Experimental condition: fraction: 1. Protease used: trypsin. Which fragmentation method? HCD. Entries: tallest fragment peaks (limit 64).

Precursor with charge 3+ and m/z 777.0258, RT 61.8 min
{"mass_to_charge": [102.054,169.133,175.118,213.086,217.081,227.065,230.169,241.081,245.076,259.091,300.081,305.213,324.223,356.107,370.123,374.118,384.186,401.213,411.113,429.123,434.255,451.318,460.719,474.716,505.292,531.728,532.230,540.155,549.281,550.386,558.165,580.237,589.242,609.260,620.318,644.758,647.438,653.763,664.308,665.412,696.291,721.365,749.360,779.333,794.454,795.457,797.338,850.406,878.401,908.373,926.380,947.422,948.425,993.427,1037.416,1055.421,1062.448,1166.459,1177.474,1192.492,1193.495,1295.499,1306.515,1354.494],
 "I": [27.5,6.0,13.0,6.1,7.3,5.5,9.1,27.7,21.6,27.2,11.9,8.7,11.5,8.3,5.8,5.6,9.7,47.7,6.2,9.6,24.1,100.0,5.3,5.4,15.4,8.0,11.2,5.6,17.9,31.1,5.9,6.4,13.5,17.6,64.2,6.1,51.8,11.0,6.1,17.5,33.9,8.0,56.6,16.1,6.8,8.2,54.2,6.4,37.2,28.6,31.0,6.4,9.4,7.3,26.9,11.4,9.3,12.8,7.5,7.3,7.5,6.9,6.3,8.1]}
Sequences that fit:
  (tmtpro)-EDDDEEEEEEEPVK(tmtpro)	99%
Modifications: a TMTpro tag on the N-terminus and a TMTpro tag on K14
Formula: C84[13C]14H151N17[15N]4O43
Mass error: -3.0 ppm
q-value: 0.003
Neutral mass: 2328.056 Da
Cleavage: one end was not made by the enzyme
Order not fixed by the main ion series: none
Assignments: {"imm(E)": 102.054, "whole tag": 305.213, "y3++": 324.223, "internal DEE-H2O": 356.107, "internal DEE": 374.118, "b1+": 434.255, "y1+": 451.318, "b2+": 549.281, "y2+": 550.386, "y3+": 647.438, "b3+": 664.308, "b4+": 779.333, "b5+": 908.373, "b6+": 1037.416, "b7+": 1166.459, "b8+": 1295.499}